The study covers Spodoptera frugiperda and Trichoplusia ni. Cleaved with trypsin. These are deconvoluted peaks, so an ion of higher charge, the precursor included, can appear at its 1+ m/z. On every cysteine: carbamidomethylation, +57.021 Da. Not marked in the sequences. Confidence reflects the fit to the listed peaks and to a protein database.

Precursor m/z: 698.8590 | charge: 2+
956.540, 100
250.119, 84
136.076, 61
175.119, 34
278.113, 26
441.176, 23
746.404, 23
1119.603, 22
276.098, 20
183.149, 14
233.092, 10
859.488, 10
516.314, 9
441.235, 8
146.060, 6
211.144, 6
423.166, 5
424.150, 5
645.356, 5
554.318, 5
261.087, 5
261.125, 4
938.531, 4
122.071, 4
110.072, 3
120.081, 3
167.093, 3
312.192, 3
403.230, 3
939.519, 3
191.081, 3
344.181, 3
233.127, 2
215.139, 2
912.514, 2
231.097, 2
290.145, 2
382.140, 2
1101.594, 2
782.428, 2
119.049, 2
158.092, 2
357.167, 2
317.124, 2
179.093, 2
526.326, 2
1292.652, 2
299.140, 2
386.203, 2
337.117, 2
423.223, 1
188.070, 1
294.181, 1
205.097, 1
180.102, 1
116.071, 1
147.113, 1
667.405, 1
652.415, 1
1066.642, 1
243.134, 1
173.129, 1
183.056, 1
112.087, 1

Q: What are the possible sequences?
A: NYYPITEILDR
Confidence: confident
Other contenders: none

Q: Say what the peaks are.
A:
956.540  y(8)+
250.119  a(2)+
136.076  imm Y
175.119  y(1)+
278.113  b(2)+
441.176  b(3)+
746.404  y(6)+
1119.603  y(9)+
183.149  int PI-CO
859.488  y(7)+
516.314  y(4)+
441.235  int PITE
211.144  int PI
423.166  b(3)-H2O+
424.150  b(3)-NH3+
645.356  y(5)+
554.318  int PITEI
261.087  b(2)-NH3+
261.125  int YP
938.531  y(8)-H2O+
312.192  int PIT
403.230  y(3)+
939.519  y(8)-NH3+
344.181  int ITE
233.127  int YP-CO
215.139  int IT
231.097  int TE
290.145  y(2)+
1101.594  y(9)-H2O+
158.092  y(1)-NH3+
386.203  y(3)-NH3+
294.181  int PIT-H2O
667.405  int PITEIL
243.134  int EI
112.087  imm R-NH3